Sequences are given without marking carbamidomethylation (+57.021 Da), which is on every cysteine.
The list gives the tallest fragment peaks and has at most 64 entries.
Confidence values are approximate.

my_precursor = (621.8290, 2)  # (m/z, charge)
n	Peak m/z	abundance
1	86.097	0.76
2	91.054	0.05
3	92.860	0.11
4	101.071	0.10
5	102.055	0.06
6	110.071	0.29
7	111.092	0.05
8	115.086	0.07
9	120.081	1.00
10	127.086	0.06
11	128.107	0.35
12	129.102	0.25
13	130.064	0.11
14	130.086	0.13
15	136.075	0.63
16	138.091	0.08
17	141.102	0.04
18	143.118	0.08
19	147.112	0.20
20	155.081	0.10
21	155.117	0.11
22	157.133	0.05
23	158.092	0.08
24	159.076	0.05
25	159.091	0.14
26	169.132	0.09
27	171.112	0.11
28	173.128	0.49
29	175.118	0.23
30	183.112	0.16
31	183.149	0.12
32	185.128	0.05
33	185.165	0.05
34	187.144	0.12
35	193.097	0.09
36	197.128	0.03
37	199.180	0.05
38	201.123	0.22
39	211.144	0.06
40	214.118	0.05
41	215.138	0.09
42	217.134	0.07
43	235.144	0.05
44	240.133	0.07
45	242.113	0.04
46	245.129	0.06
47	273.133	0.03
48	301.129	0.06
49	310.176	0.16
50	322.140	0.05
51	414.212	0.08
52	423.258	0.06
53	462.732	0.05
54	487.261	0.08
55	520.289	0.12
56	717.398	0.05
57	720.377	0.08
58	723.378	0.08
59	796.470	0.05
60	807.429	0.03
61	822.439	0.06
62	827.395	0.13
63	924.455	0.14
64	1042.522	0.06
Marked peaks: imm. L/I = 86.097, imm. Y = 136.075, a2 = 173.128, y1-H2O = 129.102, b2 = 201.123, y1 = 147.112, y2 = 310.176, b2-H2O = 183.112, imm. W = 159.091, y1-NH3 = 130.086, y5 = 723.378, internal-NWL = 414.212, b3-H2O = 240.133, y3 = 423.258, y8 = 1042.522, y6 = 822.439, internal-TGY = 322.140
Sequences that fit:
#1 VTGYVNWLYK: 99%
Theoretical neutral mass: 1241.6445 Da
Intensity explained: 42%
Cleavages seen: 6 of 9
Precursor neutral mass: 1241.643 Da
Order not fixed by the main ion series: V1-T2, G3-Y4, N6-W7

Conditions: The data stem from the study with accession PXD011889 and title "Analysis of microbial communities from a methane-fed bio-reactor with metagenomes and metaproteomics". Sample details: organism: bioreactor microbial community (Methylocystis, Pseudoxanthomonas, Meiothermus); treatment: methane with selenate as electron acceptor. The proteins underwent trypsin digestion. For these measurements the instrument was Q Exactive Plus and fragmentation was done by HCD.